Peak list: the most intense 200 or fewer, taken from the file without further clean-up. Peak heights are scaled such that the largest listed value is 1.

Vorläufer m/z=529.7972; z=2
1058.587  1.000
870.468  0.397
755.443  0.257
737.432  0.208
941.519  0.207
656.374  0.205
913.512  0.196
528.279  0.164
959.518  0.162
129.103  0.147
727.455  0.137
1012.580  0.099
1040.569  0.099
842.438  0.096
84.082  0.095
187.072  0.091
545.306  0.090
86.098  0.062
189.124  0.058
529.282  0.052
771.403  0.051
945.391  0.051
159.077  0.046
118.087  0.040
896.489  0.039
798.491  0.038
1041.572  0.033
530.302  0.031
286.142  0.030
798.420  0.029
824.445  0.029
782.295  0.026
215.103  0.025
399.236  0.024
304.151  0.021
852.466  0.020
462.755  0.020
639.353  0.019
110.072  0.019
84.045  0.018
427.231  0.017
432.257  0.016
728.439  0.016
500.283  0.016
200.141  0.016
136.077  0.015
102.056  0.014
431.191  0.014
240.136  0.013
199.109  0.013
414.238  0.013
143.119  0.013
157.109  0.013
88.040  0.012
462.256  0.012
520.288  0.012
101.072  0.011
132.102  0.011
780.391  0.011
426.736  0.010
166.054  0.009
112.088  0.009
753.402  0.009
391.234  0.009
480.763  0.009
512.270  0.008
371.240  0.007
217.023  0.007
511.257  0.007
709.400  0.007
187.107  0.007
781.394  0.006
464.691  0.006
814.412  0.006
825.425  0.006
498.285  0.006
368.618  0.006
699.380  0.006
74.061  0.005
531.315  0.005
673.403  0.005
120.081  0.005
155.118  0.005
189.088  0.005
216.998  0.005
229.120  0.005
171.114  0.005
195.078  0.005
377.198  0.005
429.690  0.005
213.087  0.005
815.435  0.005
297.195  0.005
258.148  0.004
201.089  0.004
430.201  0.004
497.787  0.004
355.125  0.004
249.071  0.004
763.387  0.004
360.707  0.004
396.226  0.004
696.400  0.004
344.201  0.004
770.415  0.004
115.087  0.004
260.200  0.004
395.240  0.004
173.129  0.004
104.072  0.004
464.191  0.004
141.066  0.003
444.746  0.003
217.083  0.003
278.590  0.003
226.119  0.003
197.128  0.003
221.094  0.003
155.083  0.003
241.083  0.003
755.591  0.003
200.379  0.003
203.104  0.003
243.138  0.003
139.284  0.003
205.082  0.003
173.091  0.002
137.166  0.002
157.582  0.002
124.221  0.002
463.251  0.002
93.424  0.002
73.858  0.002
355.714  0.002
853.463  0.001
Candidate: RELEKVDAV - 0.99
Mods: none | Elemental formula: C45H79N13O16 | Calculated mass: 1057.5768 Da | Error: +2.9 ppm | Bond coverage: 5 of 8 | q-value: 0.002 | From protein: Peptidylprolyl isomerase domain and WD repeat-containing protein 1 (PPWD1, Q96BP3) | Species: Homo sapiens | Order taken from the database: R1-L3, E4-K5
Ions assigned: immonium E-H2O (84.045); immonium K-NH3 (84.082); immonium L/I (86.098); immonium D (88.040); immonium E (102.056); immonium R-NH3 (112.088); y1 (118.087); y2-H2O (171.114); y2 (189.124); y3-H2O (286.142); y3 (304.151); a3 (371.240); b3 (399.236); internal-KVDA (414.238); b7-H2O²⁺ (426.736); b8-H2O²⁺ (462.256); b4-NH3 (511.257); b5-NH3 (639.353); b5 (656.374); b6-H2O (737.432); b6 (755.443); b7-H2O (852.466); b7-H2O+i (853.463); b7 (870.468); parent (1058.587)

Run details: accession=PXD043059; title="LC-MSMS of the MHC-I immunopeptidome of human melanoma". Sample source (organism): Homo sapiens. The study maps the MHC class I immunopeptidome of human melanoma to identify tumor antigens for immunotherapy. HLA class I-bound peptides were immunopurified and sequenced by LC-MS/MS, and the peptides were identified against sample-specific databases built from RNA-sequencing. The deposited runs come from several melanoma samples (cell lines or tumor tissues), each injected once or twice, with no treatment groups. Recorded for this sample: extract: MHC class I immunoprecipitated peptides. The peptides were analyzed without enzymatic digestion. The instrument was orbitrap.